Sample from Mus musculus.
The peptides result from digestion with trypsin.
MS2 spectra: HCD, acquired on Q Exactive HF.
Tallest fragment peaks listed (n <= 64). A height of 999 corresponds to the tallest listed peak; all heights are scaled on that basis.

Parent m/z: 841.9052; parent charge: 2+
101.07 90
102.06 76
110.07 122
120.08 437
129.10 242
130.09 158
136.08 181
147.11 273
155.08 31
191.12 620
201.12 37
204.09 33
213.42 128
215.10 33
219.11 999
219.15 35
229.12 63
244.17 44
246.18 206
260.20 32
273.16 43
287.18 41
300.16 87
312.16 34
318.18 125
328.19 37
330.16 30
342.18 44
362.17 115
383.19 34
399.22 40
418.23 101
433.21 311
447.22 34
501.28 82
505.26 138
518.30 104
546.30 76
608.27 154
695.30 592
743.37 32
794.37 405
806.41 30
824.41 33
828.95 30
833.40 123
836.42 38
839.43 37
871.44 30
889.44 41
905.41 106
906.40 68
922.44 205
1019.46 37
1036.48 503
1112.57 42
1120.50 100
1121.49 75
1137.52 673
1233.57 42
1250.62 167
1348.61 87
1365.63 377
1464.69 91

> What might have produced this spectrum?
AFVDLTNQVSCSGDVK (confidence 0.99)

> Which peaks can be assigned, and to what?
147.11 y1, 246.18 y2, 418.23 y4, 505.26 y5, 608.27 y6, 695.30 y7, 794.37 y8, 922.44 y9, 1036.48 y10, 1137.52 y11, 1250.62 y12, 1365.63 y13, 1464.69 y14, 219.11 b2, 318.18 b3, 433.21 b4, 546.30 b5, 889.44 b8, 129.10 y1-H2O, 130.09 y1-NH3, 905.41 y9-NH3, 1120.50 y11-NH3, 1233.57 y12-NH3, 1348.61 y13-NH3, 743.37 b7-H2O, 191.12 a2, 518.30 a5, 833.40 precursor-NH3(2+), 201.12 internal DL-CO, 215.10 internal VD, 229.12 internal DL, 312.16 internal DLT-H2O, 328.19 internal VDL, 330.16 internal DLT, 342.18 internal NQV, 362.17 internal FVD, 101.07 imm(Q), 120.08 imm(F)